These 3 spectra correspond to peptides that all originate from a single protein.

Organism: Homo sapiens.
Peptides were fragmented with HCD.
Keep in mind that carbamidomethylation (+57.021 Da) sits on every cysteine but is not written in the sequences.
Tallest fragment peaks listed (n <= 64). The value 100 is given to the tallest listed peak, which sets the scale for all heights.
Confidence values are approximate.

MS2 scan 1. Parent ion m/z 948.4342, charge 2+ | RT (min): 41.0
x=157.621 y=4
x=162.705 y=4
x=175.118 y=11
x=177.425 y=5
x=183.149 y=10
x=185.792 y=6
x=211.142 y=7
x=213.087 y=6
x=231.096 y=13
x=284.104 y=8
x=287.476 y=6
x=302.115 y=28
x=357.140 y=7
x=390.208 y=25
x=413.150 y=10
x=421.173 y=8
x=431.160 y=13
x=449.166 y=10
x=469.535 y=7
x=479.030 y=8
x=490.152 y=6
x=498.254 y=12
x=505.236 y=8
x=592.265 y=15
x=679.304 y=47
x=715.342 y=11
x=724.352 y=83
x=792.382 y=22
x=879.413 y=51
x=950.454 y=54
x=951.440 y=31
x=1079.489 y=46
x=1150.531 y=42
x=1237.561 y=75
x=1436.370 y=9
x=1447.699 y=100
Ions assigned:
175.12	y(1)
390.21	y(3)
505.24	y(4)
592.27	y(5)
679.30	y(6)
792.38	y(7)
879.41	y(8)
950.45	y(9)
1079.49	y(10)
1150.53	y(11)
1237.56	y(12)
1447.70	y(14)
724.35	y(14)^2
449.17	b(4)
715.34	y(14)-18^2
302.12	b(3)-18
431.16	b(4)-18
421.17	a(4)
183.15	int PL-28
211.14	int PL
213.09	int TE-18
231.10	int TE
498.25	int PLSAE
First choice: MSTEPLSAEASLSSDSQR (99%)

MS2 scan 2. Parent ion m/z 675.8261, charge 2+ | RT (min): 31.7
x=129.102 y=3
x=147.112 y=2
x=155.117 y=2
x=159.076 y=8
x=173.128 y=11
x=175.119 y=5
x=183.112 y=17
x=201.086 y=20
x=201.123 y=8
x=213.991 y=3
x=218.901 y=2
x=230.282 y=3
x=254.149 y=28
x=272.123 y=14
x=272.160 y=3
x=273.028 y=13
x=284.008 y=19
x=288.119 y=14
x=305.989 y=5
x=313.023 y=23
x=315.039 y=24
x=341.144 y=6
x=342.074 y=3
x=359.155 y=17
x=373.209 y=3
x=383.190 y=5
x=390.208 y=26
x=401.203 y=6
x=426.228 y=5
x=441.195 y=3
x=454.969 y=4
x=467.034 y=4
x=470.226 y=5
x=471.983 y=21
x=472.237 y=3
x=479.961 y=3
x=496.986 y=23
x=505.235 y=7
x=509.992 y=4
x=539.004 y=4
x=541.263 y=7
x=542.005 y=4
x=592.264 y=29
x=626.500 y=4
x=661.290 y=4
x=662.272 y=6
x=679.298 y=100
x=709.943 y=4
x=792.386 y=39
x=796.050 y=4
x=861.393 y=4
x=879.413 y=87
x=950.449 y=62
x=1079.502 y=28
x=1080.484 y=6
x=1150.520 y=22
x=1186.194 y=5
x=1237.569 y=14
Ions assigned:
175.12	y(1)
390.21	y(3)
505.24	y(4)
592.26	y(5)
679.30	y(6)
792.39	y(7)
879.41	y(8)
950.45	y(9)
1079.50	y(10)
1150.52	y(11)
1237.57	y(12)
201.12	b(2)
272.16	b(3)
401.20	b(4)
472.24	b(5)
661.29	y(6)-18
662.27	y(6)-17
861.39	y(8)-18
183.11	b(2)-18
254.15	b(3)-18
383.19	b(4)-18
541.26	b(6)-18
173.13	a(2)
373.21	a(4)
159.08	int SA
201.09	int AE
272.12	int AEA
288.12	int SAE
359.16	int SAEA
First choice: LSAEASLSSDSQR (99%)

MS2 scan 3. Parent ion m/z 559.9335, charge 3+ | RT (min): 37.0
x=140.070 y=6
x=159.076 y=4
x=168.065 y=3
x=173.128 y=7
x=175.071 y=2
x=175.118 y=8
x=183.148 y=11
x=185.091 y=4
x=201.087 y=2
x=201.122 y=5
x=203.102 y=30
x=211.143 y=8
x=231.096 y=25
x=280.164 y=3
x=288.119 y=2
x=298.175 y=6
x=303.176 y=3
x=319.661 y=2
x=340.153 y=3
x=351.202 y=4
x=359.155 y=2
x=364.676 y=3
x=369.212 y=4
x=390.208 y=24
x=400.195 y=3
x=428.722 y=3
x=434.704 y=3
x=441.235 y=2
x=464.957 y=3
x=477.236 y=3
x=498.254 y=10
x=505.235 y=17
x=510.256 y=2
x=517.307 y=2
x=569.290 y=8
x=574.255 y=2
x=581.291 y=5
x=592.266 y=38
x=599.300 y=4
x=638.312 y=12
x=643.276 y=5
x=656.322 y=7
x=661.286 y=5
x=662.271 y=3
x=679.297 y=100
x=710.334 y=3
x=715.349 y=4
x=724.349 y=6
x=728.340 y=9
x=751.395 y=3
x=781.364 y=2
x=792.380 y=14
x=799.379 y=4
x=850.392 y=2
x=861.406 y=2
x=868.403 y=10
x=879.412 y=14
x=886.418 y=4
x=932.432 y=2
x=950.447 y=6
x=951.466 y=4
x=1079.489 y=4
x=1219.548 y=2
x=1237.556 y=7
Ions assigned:
175.12	y(1)
303.18	y(2)
390.21	y(3)
505.24	y(4)
592.27	y(5)
679.30	y(6)
340.15	y(6)^2
792.38	y(7)
879.41	y(8)
950.45	y(9)
1079.49	y(10)
1237.56	y(12)
724.35	y(14)^2
231.10	b(2)
441.24	b(4)
599.30	b(6)
728.34	b(7)
799.38	b(8)
886.42	b(9)
574.26	y(5)-18
661.29	y(6)-18
662.27	y(6)-17
861.41	y(8)-18
932.43	y(9)-18
1219.55	y(12)-18
715.35	y(14)-18^2
510.26	b(5)-18
581.29	b(6)-18
710.33	b(7)-18
781.36	b(8)-18
868.40	b(9)-18
203.10	a(2)
159.08	int SA
173.13	int LS-28
175.07	int SS
183.15	int PL-28
201.09	int AE
201.12	int LS
211.14	int PL
280.16	int PLS-18
288.12	int SAE
298.18	int PLS
359.16	int SAEA
369.21	int PLSA
498.25	int PLSAE
569.29	int PLSAEA
First choice: TEPLSAEASLSSDSQR (99%)

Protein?
RUN domain-containing protein 3A (RUNDC3A, Q59EK9).

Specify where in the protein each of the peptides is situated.
MSTEPLSAEASLSSDSQR (368-385), TEPLSAEASLSSDSQR (370-385), LSAEASLSSDSQR (373-385).

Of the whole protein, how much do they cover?
They cover 18 of 446 residues (4%).